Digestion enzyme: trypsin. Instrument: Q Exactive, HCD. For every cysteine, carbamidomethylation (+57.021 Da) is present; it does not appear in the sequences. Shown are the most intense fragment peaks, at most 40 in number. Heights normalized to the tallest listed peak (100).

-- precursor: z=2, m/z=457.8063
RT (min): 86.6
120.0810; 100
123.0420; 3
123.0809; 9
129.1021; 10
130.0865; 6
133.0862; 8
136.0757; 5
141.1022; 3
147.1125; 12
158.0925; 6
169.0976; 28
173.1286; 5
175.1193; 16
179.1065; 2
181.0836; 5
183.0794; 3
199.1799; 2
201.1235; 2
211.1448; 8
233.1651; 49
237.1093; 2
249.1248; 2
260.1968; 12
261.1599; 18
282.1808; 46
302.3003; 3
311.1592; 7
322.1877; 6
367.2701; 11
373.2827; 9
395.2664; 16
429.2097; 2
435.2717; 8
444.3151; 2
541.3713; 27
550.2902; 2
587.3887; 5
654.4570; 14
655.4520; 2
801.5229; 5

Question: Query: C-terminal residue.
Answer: That is lysine (K).

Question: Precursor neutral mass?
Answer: 913.598 Da; that is (m/z − 1.00728) times 2.

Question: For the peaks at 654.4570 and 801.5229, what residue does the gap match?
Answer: The difference is 147.0659, which corresponds to phenylalanine (F), residue mass 147.0684.

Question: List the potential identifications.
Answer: LFLPAILK
Certainty: 99%

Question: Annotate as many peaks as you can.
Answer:
Imm-F	120.0810
a2	233.1651
internal LPA	282.1808
internal PA	169.0976
y5	541.3713
b2	261.1599
internal LPAI	395.2664
y6	654.4570
y2	260.1968
y1	147.1125
y1-H2O	129.1021
y3	373.2827
internal LP	211.1448
y1-NH3	130.0865
y7	801.5229
internal PA-CO	141.1022
y4	444.3151

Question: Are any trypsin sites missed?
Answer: It has none.

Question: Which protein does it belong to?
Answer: Glucoside xylosyltransferase 2 (Gxylt2, Q810K9), residues 198 to 205.

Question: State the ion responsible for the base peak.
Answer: Ion Imm-F is the peak at m/z 120.0810: the immonium ion of phenylalanine.

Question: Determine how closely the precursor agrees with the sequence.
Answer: That is an error of -2.2 ppm, since the calculated m/z is 457.8073.